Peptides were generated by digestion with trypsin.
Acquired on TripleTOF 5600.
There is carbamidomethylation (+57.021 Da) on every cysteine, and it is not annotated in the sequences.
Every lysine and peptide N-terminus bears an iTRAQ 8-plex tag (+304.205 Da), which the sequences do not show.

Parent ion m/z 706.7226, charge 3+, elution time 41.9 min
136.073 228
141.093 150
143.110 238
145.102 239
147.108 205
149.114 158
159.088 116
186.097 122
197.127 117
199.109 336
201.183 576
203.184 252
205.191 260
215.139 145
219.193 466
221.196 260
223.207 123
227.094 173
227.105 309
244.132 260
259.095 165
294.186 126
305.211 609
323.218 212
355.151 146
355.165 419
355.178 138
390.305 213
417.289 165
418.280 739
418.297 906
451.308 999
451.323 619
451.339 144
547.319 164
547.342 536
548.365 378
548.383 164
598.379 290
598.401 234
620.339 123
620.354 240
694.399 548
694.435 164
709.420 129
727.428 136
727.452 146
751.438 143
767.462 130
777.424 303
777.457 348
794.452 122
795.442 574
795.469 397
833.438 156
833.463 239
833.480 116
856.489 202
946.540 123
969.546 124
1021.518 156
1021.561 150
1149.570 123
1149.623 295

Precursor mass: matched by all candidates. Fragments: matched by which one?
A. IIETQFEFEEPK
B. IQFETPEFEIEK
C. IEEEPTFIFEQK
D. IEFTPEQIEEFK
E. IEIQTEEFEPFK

IEFTPEQIEEFK, candidate D. Matched b and y ion counts: 3 for A, 4 for B, 3 for C, 11 for D and 4 for E.

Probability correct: 99%
Peak identities: 451.32 y1, 598.38 y2, 727.43 y3, 856.49 y4, 969.55 y5, 418.30 b1, 547.34 b2, 694.40 b3, 795.44 b4, 1021.56 b6, 1149.62 b7, 709.42 y3-H2O, 777.42 y10-H2O++, 777.46 b4-H2O, 390.31 a1, 767.46 a4, 355.17 int. PEQ, 305.21 intact tag